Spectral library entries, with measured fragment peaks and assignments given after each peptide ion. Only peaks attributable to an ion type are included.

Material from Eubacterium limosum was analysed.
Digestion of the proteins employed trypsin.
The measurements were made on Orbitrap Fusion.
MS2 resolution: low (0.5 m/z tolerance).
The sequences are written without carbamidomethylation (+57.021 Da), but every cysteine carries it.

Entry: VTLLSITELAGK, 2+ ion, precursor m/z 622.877
201.19, 60 <b2>
204.22, 137 <y2>
275.30, 89 <y3>
296.21, 240 <b3-H2O>
314.16, 89 <b3>
388.30, 143 <y4>
409.27, 46 <b4-H2O>
427.32, 284 <b4>
428.29, 68 <b4 13C>
496.33, 122 <b5-H2O>
514.19, 181 <b5>
517.25, 279 <y5>
518.15, 95 <y5 13C>
522.89, 264 <y10^2+>
601.31, 76 <y6-NH3>
613.63, 811 <p-H2O^2+>
618.33, 141 <y6>
710.39, 134 <b7-H2O>
728.47, 67 <b7>
731.54, 304 <y7>
732.58, 80 <y7 13C>
818.49, 999 <y8>
819.55, 297 <y8 13C>
931.56, 395 <y9>
932.50, 147 <y9 13C>
970.58, 65 <b9>
971.57, 37 <b9 13C>
1023.71, 139 <b10-H2O>
1024.61, 50 <b10-H2O 13C>
1041.62, 164 <b10>
1042.65, 112 <b10 13C>
1044.65, 292 <y10>
1045.77, 231 <y10 13C>
1098.72, 38 <b11>
P(correct): 99%

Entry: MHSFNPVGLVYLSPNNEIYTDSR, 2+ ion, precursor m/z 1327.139
617.24, 79 <b5>
641.44, 136 <y5>
813.61, 51 <b7>
870.64, 45 <b8>
983.56, 253 <b9>
984.43, 93 <b9 13C>
1082.67, 444 <b10>
1083.50, 289 <b10 13C>
1149.70, 103 <y20^2+>
1208.71, 761 <y10>
1209.58, 411 <y10 13C>
1217.76, 48 <a11>
1245.75, 231 <b11>
1246.65, 131 <b11 13C>
1261.92, 70 <y22^2+>
1295.61, 999 <y11>
1296.75, 433 <y11 13C>
1318.36, 230 <p-H2O^2+>
1340.93, 74 <b12-H2O>
1358.71, 578 <b12>
1359.62, 455 <b12 13C>
1390.91, 64 <y12-H2O>
1408.85, 298 <y12>
1409.84, 128 <y12 13C>
1427.79, 153 <b13-H2O>
1445.84, 502 <b13>
1446.90, 157 <b13 13C>
1571.79, 708 <y13>
1572.82, 431 <y13 13C>
1670.91, 300 <y14>
1671.96, 185 <y14 13C>
1784.03, 123 <y15>
1785.03, 91 <y15 13C>
1841.05, 254 <y16>
1842.03, 215 <y16 13C>
P(correct): 99%

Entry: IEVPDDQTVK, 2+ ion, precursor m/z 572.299
215.24, 133 <a2>
243.20, 452 <b2>
342.25, 281 <b3>
401.90, 43 <y7^2+>
451.44, 318 <y8^2+>
475.37, 13 <y4>
554.32, 10 <b5>
802.53, 999 <y7>
803.44, 381 <y7 13C>
901.58, 327 <y8>
902.50, 137 <y8 13C>
P(correct): 99%